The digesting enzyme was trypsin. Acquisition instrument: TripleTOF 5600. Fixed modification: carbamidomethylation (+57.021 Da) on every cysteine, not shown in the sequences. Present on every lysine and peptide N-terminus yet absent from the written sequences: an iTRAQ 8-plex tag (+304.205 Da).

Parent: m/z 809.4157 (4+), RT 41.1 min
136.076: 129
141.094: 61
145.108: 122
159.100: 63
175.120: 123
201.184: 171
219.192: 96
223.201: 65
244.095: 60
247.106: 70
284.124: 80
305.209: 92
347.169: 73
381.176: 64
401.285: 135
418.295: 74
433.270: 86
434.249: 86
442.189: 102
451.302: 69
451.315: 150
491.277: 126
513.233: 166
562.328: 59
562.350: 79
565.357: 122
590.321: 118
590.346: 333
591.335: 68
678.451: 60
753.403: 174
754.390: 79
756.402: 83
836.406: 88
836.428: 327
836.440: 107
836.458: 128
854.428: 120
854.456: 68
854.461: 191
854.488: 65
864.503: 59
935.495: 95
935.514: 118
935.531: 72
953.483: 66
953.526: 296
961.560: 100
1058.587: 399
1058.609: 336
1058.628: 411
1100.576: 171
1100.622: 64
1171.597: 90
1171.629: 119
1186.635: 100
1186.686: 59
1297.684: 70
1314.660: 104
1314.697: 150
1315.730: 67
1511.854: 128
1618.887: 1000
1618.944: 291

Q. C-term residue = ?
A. Lysine, i.e. K.

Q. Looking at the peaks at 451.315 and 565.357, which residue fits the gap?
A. The gap amounts to 114.042; the matching residue is asparagine (N) at residue mass 114.043.

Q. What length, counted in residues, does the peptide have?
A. Its length is 24 residues.

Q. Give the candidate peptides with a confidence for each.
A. EGVYTVFAPTNEAFQAM(ox)PPGELNK (99%)

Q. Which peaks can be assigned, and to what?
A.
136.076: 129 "imm. Y"
141.094: 61 "?"
145.108: 122 "?"
159.100: 63 "?"
175.120: 123 "?"
201.184: 171 "?"
219.192: 96 "?"
223.201: 65 "?"
244.095: 60 "?"
247.106: 70 "?"
284.124: 80 "int. PGE"
305.209: 92 "tag ion"
347.169: 73 "int. AFQ"
381.176: 64 "int. PPGE"
401.285: 135 "?"
418.295: 74 "?"
433.270: 86 "?"
434.249: 86 "b1"
442.189: 102 "int. PTNE"
451.302: 69 "?"
451.315: 150 "y1"
491.277: 126 "b2"
513.233: 166 "?"
562.328: 59 "?"
562.350: 79 "a3"
565.357: 122 "y2"
590.321: 118 "?"
590.346: 333 "b3"
591.335: 68 "?"
678.451: 60 "y3"
753.403: 174 "b4"
754.390: 79 "?"
756.402: 83 "?"
836.406: 88 "?"
836.428: 327 "?"
836.440: 107 "b5-H2O"
836.458: 128 "?"
854.428: 120 "?"
854.456: 68 "b5"
854.461: 191 "?"
854.488: 65 "?"
864.503: 59 "y5"
935.495: 95 "?"
935.514: 118 "b6-H2O"
935.531: 72 "?"
953.483: 66 "?"
953.526: 296 "b6"
961.560: 100 "y6"
1058.587: 399 "?"
1058.609: 336 "y7"
1058.628: 411 "?"
1100.576: 171 "b7"
1100.622: 64 "?"
1171.597: 90 "?"
1171.629: 119 "b8"
1186.635: 100 "?"
1186.686: 59 "?"
1297.684: 70 "?"
1314.660: 104 "y21-NH3²⁺"
1314.697: 150 "?"
1315.730: 67 "?"
1511.854: 128 "?"
1618.887: 1000 "?"
1618.944: 291 "?"

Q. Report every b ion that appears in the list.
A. b1, b2, b3, b4, b5, b6, b7 and b8.